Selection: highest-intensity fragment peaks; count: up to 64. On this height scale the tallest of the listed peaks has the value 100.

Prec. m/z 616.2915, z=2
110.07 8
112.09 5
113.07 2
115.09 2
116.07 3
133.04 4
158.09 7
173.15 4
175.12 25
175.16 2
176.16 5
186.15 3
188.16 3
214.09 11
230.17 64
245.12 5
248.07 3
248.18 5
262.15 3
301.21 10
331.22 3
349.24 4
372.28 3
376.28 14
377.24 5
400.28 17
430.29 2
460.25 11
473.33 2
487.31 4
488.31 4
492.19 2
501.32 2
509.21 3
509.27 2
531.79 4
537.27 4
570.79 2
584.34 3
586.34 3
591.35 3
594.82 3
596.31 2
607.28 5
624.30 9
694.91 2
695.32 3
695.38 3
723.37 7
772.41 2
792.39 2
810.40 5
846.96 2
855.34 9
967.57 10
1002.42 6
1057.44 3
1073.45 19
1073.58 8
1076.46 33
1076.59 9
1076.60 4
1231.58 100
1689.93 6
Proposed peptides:
1. [+229.1629]-FC[+57.0215]SVSC[+57.0215]SR 0.99
Modifications: a TMT 6/10/11-plex tag on the N-terminus, carbamidomethylation on C2 and carbamidomethylation on C6; Monoisotopic mass: 1230.5688 Da; Share of listed intensity explained: 53%; Cleavages seen: 7 of 7; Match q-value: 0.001; Measured neutral mass: 1230.568 Da
Annotation:
- p, 1231.58
- cleaved tag, 230.17
- y_1, 175.12
- y_7, 855.34
- b_3, 624.30
- y_1-NH3, 158.09
- b_4, 723.37
- Imm-R-NH3, 112.09
- b_1, 377.24
- p-H2O 2+, 607.28
- b_5, 810.40
- y_2-NH3, 245.12
- Imm-C(cam), 133.04
- a_1, 349.24
- b_2, 537.27
- y_2, 262.15
- y_6, 695.32
- a_4, 695.38
- y_4, 509.21
- a_2, 509.27
- b_5-H2O, 792.39
- a_3, 596.31
- y_4-NH3, 492.19

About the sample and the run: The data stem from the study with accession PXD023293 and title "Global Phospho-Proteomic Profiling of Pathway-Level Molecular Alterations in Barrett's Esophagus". The sample originates from Homo sapiens. The sample: material: esophageal biopsy; multiplexed: Barrett's esophagus, paired adjacent normal and non-Barrett's control biopsies. The digestion used trypsin. The data come from Q Exactive HF-X. The peak lists were processed by MaxQuant, which moves fragments of known charge to their 1+ m/z.